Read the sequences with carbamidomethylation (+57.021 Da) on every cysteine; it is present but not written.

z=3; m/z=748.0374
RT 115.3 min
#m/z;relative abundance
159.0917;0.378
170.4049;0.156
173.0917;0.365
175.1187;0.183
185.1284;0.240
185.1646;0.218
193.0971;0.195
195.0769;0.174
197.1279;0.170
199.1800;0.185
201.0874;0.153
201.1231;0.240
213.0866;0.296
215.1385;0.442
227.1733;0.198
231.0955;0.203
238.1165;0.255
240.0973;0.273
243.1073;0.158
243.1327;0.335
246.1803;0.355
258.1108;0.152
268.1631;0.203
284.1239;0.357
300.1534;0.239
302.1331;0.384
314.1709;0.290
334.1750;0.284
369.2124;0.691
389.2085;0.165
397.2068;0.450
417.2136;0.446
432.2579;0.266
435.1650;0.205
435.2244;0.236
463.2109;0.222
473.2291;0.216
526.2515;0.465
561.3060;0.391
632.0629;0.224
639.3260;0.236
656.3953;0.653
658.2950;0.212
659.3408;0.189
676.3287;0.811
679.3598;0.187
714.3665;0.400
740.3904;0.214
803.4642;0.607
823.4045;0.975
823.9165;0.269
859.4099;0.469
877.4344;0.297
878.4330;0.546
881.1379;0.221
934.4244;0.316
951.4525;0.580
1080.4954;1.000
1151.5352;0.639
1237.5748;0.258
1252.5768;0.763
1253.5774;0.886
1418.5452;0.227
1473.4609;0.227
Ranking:
  ETAIELGYLTAEQFDEWVK: 0.99
Mass error: +2.8 ppm; Intensity explained: 61%; Cleavages seen: 13 of 18; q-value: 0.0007; Order not fixed by the main ion series: E1-T2, I4-G7, V18-K19
Assignments: immonium W (159.09), internal-TA (173.09), internal-AI (185.13), internal-LT-18 (197.13), internal-AE (201.09), b2-18 (213.09), internal-LT (215.14), b2 (231.10), internal-IE (243.13), y2 (246.18), b3-18 (284.12), internal-ELG (300.15), b3 (302.13), internal-AIE (314.17), internal-LGY (334.18), b4-18 (397.21), y3 (432.26), internal-GYLT (435.22), b5-18 (526.25), y4 (561.31), b6-18 (639.33), y5 (676.33), b7 (714.37), y6 (823.40), b8-18 (859.41), b8 (877.43), y7-17 (934.42), y7 (951.45), y8 (1080.50), y9 (1151.54), y10 (1252.58), y10 13C (1253.58)

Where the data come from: Sample origin: Mus musculus. Conditions of this sample: material: retina; genotype: Pde6b rd10 homozygous; health: retinitis pigmentosa model; time: postnatal day 38; setting: dark rearing to postnatal day 28, then cyclic light rearing for 9 days; sex: male. Enzyme: trypsin. The peptide ions were fragmented by HCD; the mass spectrometer was Q Exactive.